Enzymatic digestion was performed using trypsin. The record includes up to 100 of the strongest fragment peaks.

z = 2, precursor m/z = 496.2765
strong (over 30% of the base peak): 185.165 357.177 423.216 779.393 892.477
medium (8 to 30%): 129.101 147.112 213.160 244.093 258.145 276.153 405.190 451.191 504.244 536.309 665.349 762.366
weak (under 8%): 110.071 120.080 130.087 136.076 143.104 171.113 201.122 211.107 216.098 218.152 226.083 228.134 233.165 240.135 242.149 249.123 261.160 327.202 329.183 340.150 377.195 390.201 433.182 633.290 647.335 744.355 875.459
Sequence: VLNELFEK [confident, 99%]
Monoisotopic mass: 990.5386 Da | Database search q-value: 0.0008 | Residues the ladder does not order: L5-F6
Peak annotations: 779.393 = y6+ | 185.165 = a2+ | 892.477 = y7+ | 357.177 = int(LNE) | 244.093 = int(NE) | 536.309 = y4+ | 213.160 = b2+ | 762.366 = y6-NH3+ | 665.349 = y5+ | 276.153 = y2+ | 147.112 = y1+ | 129.101 = y1-H2O+ | 504.244 = int(NELF) | 258.145 = y2-H2O+ | 120.080 = imm F | 228.134 = int(LN) | 647.335 = y5-H2O+ | 130.087 = y1-NH3+ | 390.201 = y6++ | 216.098 = int(NE-CO) | 327.202 = b3+ | 261.160 = int(LF) | 226.083 = int(NE-H2O) | 233.165 = int(LF-CO)